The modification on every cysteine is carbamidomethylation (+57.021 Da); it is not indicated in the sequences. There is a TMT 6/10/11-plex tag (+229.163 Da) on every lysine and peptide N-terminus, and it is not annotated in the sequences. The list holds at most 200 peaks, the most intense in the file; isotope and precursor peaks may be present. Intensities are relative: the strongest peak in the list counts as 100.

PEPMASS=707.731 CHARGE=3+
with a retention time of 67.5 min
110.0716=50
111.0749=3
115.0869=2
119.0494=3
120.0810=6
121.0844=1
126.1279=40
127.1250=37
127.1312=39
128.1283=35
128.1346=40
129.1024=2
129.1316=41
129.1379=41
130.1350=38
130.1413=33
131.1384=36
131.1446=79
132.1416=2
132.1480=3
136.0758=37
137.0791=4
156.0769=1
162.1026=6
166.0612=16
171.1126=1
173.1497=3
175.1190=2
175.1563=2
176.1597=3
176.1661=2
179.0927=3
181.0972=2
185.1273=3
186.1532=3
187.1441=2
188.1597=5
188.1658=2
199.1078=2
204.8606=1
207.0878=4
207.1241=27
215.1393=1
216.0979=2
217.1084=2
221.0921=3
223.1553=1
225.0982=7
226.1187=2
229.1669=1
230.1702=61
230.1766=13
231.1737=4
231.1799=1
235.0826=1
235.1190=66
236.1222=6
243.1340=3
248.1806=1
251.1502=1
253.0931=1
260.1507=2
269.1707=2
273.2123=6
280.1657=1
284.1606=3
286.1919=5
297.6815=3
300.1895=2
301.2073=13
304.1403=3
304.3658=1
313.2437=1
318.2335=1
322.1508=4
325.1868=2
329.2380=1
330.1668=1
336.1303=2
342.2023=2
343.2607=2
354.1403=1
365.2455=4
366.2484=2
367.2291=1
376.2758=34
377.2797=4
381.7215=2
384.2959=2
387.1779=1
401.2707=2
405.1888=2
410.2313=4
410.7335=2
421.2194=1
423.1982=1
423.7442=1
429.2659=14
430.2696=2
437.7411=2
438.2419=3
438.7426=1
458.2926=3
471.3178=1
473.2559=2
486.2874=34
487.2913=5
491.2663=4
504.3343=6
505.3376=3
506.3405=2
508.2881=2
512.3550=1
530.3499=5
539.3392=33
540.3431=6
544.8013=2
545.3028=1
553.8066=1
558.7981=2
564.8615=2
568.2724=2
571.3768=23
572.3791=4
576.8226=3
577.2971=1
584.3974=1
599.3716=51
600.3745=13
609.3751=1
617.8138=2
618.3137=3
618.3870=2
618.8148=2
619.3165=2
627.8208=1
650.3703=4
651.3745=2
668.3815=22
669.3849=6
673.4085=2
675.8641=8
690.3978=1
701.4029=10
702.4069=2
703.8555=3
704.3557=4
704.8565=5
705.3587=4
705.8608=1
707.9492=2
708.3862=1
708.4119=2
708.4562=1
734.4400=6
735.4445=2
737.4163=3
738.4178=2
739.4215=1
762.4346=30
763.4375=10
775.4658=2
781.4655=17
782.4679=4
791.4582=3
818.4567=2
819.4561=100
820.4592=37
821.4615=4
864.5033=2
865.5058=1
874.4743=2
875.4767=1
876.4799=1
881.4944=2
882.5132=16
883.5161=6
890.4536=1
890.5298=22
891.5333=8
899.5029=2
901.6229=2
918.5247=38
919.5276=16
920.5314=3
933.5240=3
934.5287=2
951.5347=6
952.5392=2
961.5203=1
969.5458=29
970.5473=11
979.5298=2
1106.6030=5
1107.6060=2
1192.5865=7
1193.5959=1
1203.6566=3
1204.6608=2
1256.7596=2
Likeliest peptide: AQGIYGVPHSTLEYK - 0.99
PTMs: only the fixed ones
Monoisotopic mass: 2120.1672 Da
Cleavages seen: 14 of 14
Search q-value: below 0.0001
Neutral mass: 2120.171 Da
Residues whose order the peaks leave open: none
Interpreted peaks:
| m/z | ion |
|---|---|
| 376.2758 | y1 |
| 539.3392 | y2 |
| 668.3815 | y3 |
| 781.4655 | y4 |
| 882.5132 | y5 |
| 969.5458 | y6 |
| 1106.6030 | y7 |
| 553.8066 | y7^2 |
| 1203.6566 | y8 |
| 818.4567 | y12^2 |
| 301.2073 | b1 |
| 429.2659 | b2 |
| 486.2874 | b3 |
| 599.3716 | b4 |
| 762.4346 | b5 |
| 819.4561 | b6 |
| 918.5247 | b7 |
| 576.8226 | b9^2 |
| 650.3703 | y3-18 |
| 864.5033 | y5-18 |
| 951.5347 | y6-18 |
| 544.8013 | y7-18^2 |
| 273.2123 | a1 |
| 401.2707 | a2 |
| 458.2926 | a3 |
| 571.3768 | a4 |
| 734.4400 | a5 |
| 791.4582 | a6 |
| 890.5298 | a7 |
| 171.1126 | int(GI) |
| 187.1441 | int(TL-28) |
| 207.0878 | int(HS-18) |
| 207.1241 | int(PH-28) |
| 215.1393 | int(TL) |
| 221.0921 | int(YG) |
| 225.0982 | int(HS) |
| 235.1190 | int(PH) |
| 243.1340 | int(LE) |
| 304.1403 | int(PHS-18) |
| 322.1508 | int(PHS) |
| 421.2194 | int(VPHS) |
| 423.1982 | int(PHST) |
| 110.0716 | imm(H) |
| 136.0758 | imm(Y) |
| 230.1702 | intact tag |
| 126.1279 | tag reporter |
| 127.1250 | tag reporter |
| 127.1312 | tag reporter |
| 128.1283 | tag reporter |
| 128.1346 | tag reporter |
| 129.1316 | tag reporter |
| 129.1379 | tag reporter |
| 130.1350 | tag reporter |
| 130.1413 | tag reporter |
| 131.1384 | tag reporter |
| 131.1446 | tag reporter |
| 111.0749 | imm(H) M+1 |
| 132.1416 | tag reporter M+1 |
| 132.1480 | tag reporter M+1 |
| 137.0791 | imm(Y) M+1 |
| 231.1737 | intact tag M+1 |
| 236.1222 | int(PH) M+1 |
| 377.2797 | y1 M+1 |
| 430.2696 | b2 M+1 |
| 487.2913 | b3 M+1 |
| 540.3431 | y2 M+1 |
| 545.3028 | y7-18^2 M+1 |
| 572.3791 | a4 M+1 |
| 600.3745 | b4 M+1 |
| 651.3745 | y3-18 M+1 |
| 669.3849 | y3 M+1 |
| 735.4445 | a5 M+1 |
| 763.4375 | b5 M+1 |
| 782.4679 | y4 M+1 |
| 820.4592 | b6 M+1 |
| 821.4615 | b6 M+2 |
| 865.5058 | y5-18 M+1 |
| 883.5161 | y5 M+1 |
| 891.5333 | a7 M+1 |
| 919.5276 | b7 M+1 |
| 920.5314 | b7 M+2 |
| 952.5392 | y6-18 M+1 |
| 970.5473 | y6 M+1 |
| 1107.6060 | y7 M+1 |
| 1204.6608 | y8 M+1 |

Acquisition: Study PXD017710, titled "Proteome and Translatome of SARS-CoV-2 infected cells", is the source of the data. The sample material stems from Homo sapiens. Experimental condition: run type: fraction series; material: cells; fraction: 7. The digestion used trypsin. Note that the data were acquired on Q Exactive HF with HCD fragmentation.